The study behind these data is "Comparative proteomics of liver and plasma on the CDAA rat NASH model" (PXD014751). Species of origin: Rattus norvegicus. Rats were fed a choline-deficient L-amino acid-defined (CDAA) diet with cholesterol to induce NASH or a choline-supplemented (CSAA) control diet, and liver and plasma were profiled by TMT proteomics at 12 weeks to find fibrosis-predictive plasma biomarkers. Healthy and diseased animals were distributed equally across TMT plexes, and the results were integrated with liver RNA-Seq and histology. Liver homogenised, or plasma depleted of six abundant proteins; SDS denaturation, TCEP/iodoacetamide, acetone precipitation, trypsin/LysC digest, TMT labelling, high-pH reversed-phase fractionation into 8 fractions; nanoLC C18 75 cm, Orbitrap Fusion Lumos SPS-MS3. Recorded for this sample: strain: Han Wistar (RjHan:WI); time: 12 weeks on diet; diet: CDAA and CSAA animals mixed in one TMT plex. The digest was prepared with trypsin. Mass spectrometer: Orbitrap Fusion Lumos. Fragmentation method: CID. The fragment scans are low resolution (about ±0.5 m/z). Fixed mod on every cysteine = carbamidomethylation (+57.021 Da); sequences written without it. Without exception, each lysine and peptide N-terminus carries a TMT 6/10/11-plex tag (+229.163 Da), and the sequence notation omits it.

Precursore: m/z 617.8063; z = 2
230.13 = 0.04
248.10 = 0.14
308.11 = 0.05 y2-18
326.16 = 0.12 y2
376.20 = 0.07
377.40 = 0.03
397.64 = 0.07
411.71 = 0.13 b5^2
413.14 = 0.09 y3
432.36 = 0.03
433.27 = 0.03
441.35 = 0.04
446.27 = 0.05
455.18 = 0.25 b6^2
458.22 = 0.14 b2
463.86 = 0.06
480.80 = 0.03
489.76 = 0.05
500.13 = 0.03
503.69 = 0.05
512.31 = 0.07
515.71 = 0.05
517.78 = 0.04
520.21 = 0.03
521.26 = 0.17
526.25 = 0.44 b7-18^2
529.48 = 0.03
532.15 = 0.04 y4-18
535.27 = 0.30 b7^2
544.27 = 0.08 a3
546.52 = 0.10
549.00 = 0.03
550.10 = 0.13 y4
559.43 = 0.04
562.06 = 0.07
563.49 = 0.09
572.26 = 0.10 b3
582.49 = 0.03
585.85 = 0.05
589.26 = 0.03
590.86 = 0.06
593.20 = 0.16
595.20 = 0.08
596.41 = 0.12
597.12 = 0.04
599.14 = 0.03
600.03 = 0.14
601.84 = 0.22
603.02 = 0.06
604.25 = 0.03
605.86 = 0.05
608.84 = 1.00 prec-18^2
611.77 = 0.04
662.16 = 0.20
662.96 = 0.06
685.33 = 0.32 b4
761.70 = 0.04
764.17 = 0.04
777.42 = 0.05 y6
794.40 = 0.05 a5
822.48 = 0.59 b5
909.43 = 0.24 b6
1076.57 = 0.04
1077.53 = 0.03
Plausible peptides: {"LDNLHSCF": 0.99}
Modifications: only the fixed ones
Molecular formula: C51[13C]4H84N13[15N]O16S
Explained intensity: 58%
Protein match: Aspartyl aminopeptidase (Dnpep, A6JW17)
Location: 268-275
Taxon: Rattus norvegicus
Residues the ladder does not order: L1-D2